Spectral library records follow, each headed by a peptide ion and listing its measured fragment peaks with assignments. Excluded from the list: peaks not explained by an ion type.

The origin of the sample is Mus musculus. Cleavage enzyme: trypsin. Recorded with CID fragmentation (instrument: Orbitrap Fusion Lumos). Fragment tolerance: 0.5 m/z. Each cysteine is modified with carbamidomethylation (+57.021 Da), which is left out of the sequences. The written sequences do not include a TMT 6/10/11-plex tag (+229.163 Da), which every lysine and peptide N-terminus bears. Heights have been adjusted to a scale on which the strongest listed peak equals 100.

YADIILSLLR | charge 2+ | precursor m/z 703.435
271.15	3	y2-NH3
365.20	9	a1
393.27	17	b1
436.23	4	a2
464.27	10	b2
471.20	4	y4-NH3
488.31	6	y4
579.17	95	b3
580.03	8	b3 13C
601.42	9	y5
692.28	28	b4
694.38	28	prec-H2O++
714.32	11	y6
805.39	35	b5
827.50	100	y7
828.45	11	y7 13C
918.41	21	b6
942.56	20	y8
987.54	21	b7-H2O
1005.45	16	b7
1013.68	41	y9
1100.63	23	b8-H2O
1118.69	8	b8
1231.57	10	b9
ID confidence: 99%

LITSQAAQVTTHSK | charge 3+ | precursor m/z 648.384
300.89	25	y3++
376.24	35	y1
386.89	24	b5++
401.98	21	y5++
451.52	19	y6++
456.37	20	b2
457.92	52	b7++
463.34	100	y2
464.39	22	y2 13C
557.48	16	b3
571.59	44	b9++
600.35	75	y3
601.43	26	y3 13C
622.05	25	b10++
642.61	56	prec-H2O+++
701.37	42	y4
702.42	25	y4 13C
772.40	31	b5
784.75	45	b13++
801.11	20	y13++
802.33	69	y5
803.39	37	y5 13C
843.39	28	b6
844.47	18	b6 13C
901.47	23	y6
914.52	40	b7
915.58	21	b7 13C
1042.55	20	b8
ID confidence: 99%